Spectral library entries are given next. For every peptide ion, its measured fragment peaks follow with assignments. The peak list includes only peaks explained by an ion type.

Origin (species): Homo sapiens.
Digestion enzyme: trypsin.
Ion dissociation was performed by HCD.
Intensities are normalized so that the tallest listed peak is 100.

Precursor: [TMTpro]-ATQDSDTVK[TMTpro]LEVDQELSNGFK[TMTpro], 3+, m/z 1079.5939
(120.081) 25 imm(F)
(305.216) 55 whole tag
(376.253) 59 b1
(451.321) 100 y1
(477.300) 17 b2
(598.391) 25 y2
(605.359) 15 b3
(655.410) 50 y3
(720.386) 67 b4
(769.452) 29 y4
(777.937) 37 b9²⁺
(778.440) 40 b9²⁺ isotope
(856.489) 54 y5
(899.007) 17 b11²⁺
(899.506) 34 b11²⁺ isotope
(922.449) 31 b6
(969.569) 27 y6
(1006.044) 17 b13²⁺
(1023.496) 24 b7
(1070.078) 14 b14²⁺
(1098.614) 10 y7
(1122.557) 18 b8
(1123.563) 23 b8 isotope
(1209.654) 14 y8-NH3
(1226.671) 23 y8
(1341.695) 21 y9
Reliability: confident, 99%

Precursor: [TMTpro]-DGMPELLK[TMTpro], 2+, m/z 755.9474
(227.102) 14 internal PE
(305.215) 40 whole tag
(340.186) 20 internal PEL
(420.242) 48 b1
(451.320) 100 y1
(477.263) 41 b2
(564.404) 40 y2
(580.309) 60 a3
(608.303) 100 b3
(677.488) 33 y3
(806.406) 12 a5
(834.398) 56 b5
(903.583) 100 y5
(919.483) 11 a6
(947.478) 47 b6
(1060.564) 28 b7
(1091.645) 24 y7
Reliability: probable, 90%

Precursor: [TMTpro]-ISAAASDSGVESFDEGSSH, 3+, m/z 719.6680
(110.071) 21 imm(H)
(120.081) 16 imm(F)
(143.081) 3 internal AA
(156.076) 49 y1
(157.097) 4 internal GV
(159.076) 4 internal SA
(175.071) 3 internal SS
(185.055) 5 internal SD-H2O
(203.066) 8 internal SD
(225.098) 12 y2-H2O
(243.108) 22 y2
(245.077) 5 internal DE
(256.092) 8 internal ASD-H2O
(263.103) 3 internal FD
(274.102) 3 internal ASD
(302.098) 4 internal DEG
(305.215) 5 whole tag
(330.140) 9 y3
(369.152) 4 y4-H2O
(387.162) 21 y4
(390.304) 6 a1
(418.299) 21 b1
(487.320) 5 b2-H2O
(498.193) 11 y5-H2O
(505.331) 16 b2
(516.203) 15 y5
(548.374) 5 a3
(558.358) 9 b3-H2O
(576.368) 59 b3
(619.411) 5 a4
(631.230) 15 y6
(647.405) 100 b4
(778.298) 12 y7
(805.474) 12 b6
(847.319) 4 y8-H2O
(865.330) 20 y8
(920.501) 14 b7
(976.362) 11 y9-H2O
(994.371) 17 y9
(1007.532) 6 b8
(1046.542) 7 b9-H2O
(1064.554) 19 b9
(1150.459) 4 y11
Reliability: confident, 99%